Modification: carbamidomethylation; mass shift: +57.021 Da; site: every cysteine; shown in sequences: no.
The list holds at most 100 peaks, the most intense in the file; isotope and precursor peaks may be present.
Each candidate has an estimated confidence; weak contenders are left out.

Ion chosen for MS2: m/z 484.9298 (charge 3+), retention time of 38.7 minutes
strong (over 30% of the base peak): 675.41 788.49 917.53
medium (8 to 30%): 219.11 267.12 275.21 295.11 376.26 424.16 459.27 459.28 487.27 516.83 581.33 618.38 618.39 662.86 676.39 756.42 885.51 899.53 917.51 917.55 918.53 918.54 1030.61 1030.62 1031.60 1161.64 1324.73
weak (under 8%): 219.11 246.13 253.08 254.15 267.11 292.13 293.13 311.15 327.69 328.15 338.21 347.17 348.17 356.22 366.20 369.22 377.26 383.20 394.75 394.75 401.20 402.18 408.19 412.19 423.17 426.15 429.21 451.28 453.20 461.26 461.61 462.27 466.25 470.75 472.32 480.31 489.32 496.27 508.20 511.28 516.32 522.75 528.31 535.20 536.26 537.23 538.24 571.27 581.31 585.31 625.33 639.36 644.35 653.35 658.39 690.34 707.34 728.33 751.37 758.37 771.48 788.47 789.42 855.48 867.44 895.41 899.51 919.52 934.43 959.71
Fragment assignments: 275.21 y2, 376.26 y3, 618.38 y5, 675.41 y6, 338.21 y6++, 788.49 y7, 394.75 y7++, 917.53 y8, 459.27 y8++, 1030.61 y9, 1161.64 y10, 581.33 y10++, 1324.73 y11, 662.86 y11++, 292.13 b3, 423.17 b4, 536.26 b5, 472.32 y4-NH3, 658.39 y6-NH3, 899.51 y8-H2O, 295.11 int. YM, 408.19 int. YMI, 918.53 y8 isotope
Sequence: GAYMIEIGEITKK
Confidence: 0.99
Mass error: -1.3 ppm; Share of listed intensity explained: 47%; Neutral mass: 1451.768 Da; Residues the ladder does not order: G1-A2, E9-I10

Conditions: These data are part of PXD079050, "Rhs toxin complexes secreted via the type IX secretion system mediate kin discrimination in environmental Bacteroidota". The material is from Chryseobacterium nematophagum. Experimental condition: material: culture supernatant (secreted proteins); genotype: wild type; time: overnight culture; extract: TCA precipitation. Digestion was done with trypsin. What were the spectra measured on? timsTOF HT.